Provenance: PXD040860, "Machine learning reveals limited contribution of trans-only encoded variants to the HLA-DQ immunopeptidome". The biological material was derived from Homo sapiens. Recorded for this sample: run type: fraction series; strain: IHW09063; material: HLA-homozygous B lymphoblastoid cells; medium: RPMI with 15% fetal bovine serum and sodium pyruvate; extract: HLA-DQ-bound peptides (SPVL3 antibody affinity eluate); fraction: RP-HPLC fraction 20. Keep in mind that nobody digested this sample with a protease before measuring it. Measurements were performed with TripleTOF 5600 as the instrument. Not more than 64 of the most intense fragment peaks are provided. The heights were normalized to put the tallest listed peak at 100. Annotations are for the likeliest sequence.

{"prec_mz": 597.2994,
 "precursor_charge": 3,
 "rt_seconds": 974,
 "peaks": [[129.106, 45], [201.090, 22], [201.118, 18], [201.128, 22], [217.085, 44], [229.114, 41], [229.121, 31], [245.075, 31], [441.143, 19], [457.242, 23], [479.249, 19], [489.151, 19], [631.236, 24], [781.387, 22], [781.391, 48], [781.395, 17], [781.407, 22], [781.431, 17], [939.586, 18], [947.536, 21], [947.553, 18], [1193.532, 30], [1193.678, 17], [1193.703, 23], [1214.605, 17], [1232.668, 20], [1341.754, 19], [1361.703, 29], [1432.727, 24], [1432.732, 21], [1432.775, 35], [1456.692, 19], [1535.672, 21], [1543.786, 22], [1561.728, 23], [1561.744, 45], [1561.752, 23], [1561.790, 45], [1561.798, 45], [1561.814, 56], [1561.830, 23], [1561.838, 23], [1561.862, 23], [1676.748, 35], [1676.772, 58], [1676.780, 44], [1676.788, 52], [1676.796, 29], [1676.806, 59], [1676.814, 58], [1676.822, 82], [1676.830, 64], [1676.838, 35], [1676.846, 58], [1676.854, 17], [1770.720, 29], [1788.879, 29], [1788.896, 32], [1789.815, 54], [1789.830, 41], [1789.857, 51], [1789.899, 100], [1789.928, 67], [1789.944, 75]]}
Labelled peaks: a2 201.128 | b2 229.121 | y14^2 781.387 | y8 947.536 | y11-H2O 1214.605 | y11 1232.668 | y12 1361.703 | y13 1432.727 | y14-H2O 1543.786 | y14 1561.752 | y15 1676.788 | parent 1789.899
Putative peptide: IDEAEEGVKDLKIESD (probable, 90%)
PTMs: none
Intensity explained: 17%
Bonds covered: 6 of 15
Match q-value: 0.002
Residues whose order the peaks leave open: E6-V8, K9-D16